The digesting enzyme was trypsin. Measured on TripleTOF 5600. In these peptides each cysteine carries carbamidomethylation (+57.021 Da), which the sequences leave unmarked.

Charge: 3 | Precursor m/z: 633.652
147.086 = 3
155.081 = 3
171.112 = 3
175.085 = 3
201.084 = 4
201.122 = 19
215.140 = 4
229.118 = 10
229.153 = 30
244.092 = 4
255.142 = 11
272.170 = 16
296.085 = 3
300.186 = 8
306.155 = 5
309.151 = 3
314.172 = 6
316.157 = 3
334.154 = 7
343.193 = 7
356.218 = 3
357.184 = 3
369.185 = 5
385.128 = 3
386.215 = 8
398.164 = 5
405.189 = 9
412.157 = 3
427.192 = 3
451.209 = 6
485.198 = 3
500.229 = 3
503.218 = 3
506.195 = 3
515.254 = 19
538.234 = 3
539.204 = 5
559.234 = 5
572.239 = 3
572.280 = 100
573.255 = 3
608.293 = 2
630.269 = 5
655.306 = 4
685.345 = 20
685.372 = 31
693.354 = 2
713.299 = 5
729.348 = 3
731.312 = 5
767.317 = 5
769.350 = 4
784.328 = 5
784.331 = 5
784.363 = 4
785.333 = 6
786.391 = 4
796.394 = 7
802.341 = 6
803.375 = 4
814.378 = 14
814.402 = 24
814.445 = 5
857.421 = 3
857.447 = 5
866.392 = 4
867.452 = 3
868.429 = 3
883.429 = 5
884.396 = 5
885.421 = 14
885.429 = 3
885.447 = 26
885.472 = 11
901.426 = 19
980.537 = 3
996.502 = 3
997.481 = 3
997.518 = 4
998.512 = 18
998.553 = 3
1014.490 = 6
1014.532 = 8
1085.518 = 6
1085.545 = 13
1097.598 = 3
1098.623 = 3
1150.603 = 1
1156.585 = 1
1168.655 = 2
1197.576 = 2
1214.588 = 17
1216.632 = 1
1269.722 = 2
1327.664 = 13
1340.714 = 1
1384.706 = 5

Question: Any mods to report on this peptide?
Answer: None to report.

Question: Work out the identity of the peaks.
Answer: 272.170 -> y2, 386.215 -> y3, 515.254 -> y4, 572.280 -> y5, 685.372 -> y6, 343.193 -> y6^2, 814.402 -> y7, 885.447 -> y8, 998.512 -> y9, 1097.598 -> y10, 1168.655 -> y11, 1340.714 -> y13, 229.118 -> b2, 316.157 -> b3, 559.234 -> b5, 630.269 -> b6, 731.312 -> b7, 802.341 -> b8, 901.426 -> b9, 1014.490 -> b10, 1085.545 -> b11, 1214.588 -> b12, 1327.664 -> b13, 1384.706 -> b14, 255.142 -> y2-NH3, 369.185 -> y3-NH3, 796.394 -> y7-H2O, 867.452 -> y8-H2O, 868.429 -> y8-NH3, 980.537 -> y9-H2O, 1150.603 -> y11-H2O, 713.299 -> b7-H2O, 784.363 -> b8-H2O, 785.333 -> b8-NH3, 883.429 -> b9-H2O, 884.396 -> b9-NH3, 996.502 -> b10-H2O, 997.481 -> b10-NH3, 1197.576 -> b12-NH3, 201.122 -> a2, 171.112 -> AV internal, 201.084 -> EA internal, 244.092 -> NE internal, 314.172 -> IAE internal, 398.164 -> GENP internal

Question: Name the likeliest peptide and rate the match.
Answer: DLSNEATAVIAEIGENPR, almost certain

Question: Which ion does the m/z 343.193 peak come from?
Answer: The peak at m/z 343.193 belongs to y6^2, i.e. the last 6 residues (IGENPR), charge 2+.

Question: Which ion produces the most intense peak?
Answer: That's y5 at m/z 572.280, in other words the last 5 residues (GENPR), charge 1+.